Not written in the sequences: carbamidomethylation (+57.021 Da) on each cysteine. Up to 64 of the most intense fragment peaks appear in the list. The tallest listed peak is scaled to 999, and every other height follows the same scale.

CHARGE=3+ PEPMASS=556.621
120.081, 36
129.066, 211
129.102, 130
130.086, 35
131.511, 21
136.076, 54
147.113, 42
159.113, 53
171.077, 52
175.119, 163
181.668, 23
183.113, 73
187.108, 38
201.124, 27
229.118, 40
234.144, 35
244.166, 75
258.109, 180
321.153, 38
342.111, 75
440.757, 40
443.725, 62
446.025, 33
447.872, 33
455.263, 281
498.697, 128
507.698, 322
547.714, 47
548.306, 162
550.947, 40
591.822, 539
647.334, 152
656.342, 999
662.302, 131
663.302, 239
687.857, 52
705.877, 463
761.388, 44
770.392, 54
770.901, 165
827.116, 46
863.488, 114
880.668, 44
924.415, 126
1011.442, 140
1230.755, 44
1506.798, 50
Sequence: GAEVESSQPLRNPQR 0.99
PTMs: none
Formula: C68H114N24O25
Monoisotopic mass: 1666.8387 Da
Explained intensity: 54%
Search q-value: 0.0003
Observed mass: 1666.841 Da
Fragment matches: 656.342 (y11(2+)), 591.822 (y10(2+)), 705.877 (y12(2+)), 129.066 (b2), 258.109 (b3), 175.119 (y1), 548.306 (y9(2+)), 647.334 (y11-H2O(2+)), 863.488 (y7-NH3), 770.392 (y13(2+)), 761.388 (y13-H2O(2+)), 229.118 (internal-EV), 440.757 (y7(2+)), 550.947 (precursor-NH3(3+)), 201.124 (internal-EV-CO)

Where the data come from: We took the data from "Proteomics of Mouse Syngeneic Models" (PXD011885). The biological material was derived from Mus musculus. Sample details: strain: 4T1; tumor type: breast cancer; extract: membrane-enriched fraction. Cleaved with trypsin. For these measurements the instrument was Q Exactive and fragmentation was done by HCD.